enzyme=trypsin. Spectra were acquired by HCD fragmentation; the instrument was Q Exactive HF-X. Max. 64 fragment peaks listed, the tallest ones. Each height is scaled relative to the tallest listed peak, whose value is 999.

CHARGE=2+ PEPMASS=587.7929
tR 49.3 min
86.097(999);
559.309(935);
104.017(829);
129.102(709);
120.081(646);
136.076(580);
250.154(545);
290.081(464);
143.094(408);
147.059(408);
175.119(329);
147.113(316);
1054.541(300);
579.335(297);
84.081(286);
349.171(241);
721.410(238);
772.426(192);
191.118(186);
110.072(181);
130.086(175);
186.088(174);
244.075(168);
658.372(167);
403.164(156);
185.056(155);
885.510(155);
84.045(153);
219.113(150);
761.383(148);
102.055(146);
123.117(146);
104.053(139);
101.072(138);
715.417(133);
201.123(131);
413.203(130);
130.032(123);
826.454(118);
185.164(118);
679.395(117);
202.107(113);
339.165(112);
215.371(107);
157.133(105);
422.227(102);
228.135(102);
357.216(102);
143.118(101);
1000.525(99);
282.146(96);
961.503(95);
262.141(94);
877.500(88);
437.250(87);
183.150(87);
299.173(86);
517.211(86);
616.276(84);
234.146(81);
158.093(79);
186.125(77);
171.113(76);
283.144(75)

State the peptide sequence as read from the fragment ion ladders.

From precursor m/z 587.7929 and charge 2+, the neutral mass comes to 1173.571 Da.

From the C-terminus, the y series, with water plus one proton (19.018) as its origin:
y1 147.113: +128.095 = K
y2 262.141: +115.028 = D
y3 349.171: +87.030 = S
y5 559.309: +210.138 = possibly L/I + P (order not shown)
y6 658.372: +99.063 = V
y7 772.426: +114.054 = N
y8 885.510: +113.084 = L/I
y9 1000.525: +115.015 = D
From the final y ion to the full peptide (MH+): 174.05 = a gap consistent with S + S

With a proton (1.007) as the starting point, the b ladder from the N-terminus reads:
b2 290.081: +289.074 = possibly C(+57.02) + E (order not shown)
b3 403.164: +113.083 = L/I
b4 517.211: +114.047 = N
b5 616.276: +99.065 = V

So far the sequence reads [gap 174.05]DLNV[gap 210.138]SDK, with masses in place of the unread parts. Leu and Ile weigh the same, so both are written L.

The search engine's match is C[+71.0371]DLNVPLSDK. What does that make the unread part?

The gap of 174.05 is C[+71.0371], calculated 174.046.
The gap of 210.138 is PL, calculated 210.137.
Total: 1173.570 Da calculated, 1173.571 Da from the precursor.

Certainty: 90%
Assigned peaks: imm(L/I) (86.097) | y5 (559.309) | y1-H2O (129.102) | b2 (290.081) | a1 (147.059) | y1 (147.113) | imm(K-NH3) (84.081) | y3 (349.171) | y7 (772.426) | y1-NH3 (130.086) | y6 (658.372) | b3 (403.164) | y8 (885.510) | internal PLSD (413.203) | y9 (1000.525) | y2 (262.141) | b4 (517.211) | b5 (616.276)